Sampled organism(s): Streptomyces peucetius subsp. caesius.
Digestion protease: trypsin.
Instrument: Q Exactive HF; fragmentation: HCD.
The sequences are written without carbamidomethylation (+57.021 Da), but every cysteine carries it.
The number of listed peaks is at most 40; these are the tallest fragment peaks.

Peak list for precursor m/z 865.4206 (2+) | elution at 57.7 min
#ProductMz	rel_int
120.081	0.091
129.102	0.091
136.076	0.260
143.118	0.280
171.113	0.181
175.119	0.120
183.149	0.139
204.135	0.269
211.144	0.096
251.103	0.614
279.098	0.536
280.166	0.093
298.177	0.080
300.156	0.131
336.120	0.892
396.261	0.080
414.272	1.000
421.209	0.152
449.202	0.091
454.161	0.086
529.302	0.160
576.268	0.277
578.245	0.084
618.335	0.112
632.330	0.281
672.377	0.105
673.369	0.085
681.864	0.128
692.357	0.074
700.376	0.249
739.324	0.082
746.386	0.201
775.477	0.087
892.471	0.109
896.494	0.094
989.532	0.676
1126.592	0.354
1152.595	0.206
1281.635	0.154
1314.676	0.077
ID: DYGIEYPSLYDPIGK (almost certain, 99%)
Bond coverage: 10 of 14
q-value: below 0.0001
From protein: TlpA family protein disulfide reductase (OGH68_21000, A0ABY6ICW1)
Residues: 133-147
Neutral mass: 1728.827 Da
Interpreted peaks:
414.272: y4
336.120: b3
989.532: y9
251.103: a2
279.098: b2
143.118: GI-CO internal
576.268: PSLYD internal
204.135: y2
136.076: imm Y
1152.595: y10
171.113: GI internal
529.302: y5
1281.635: y11
421.209: a4
183.149: PI-CO internal
300.156: GIE internal
892.471: y8
211.144: PI internal
280.166: PSL-H2O internal
449.202: b4
129.102: y1-H2O
578.245: b5
396.261: y4-H2O
298.177: PSL internal
692.357: y6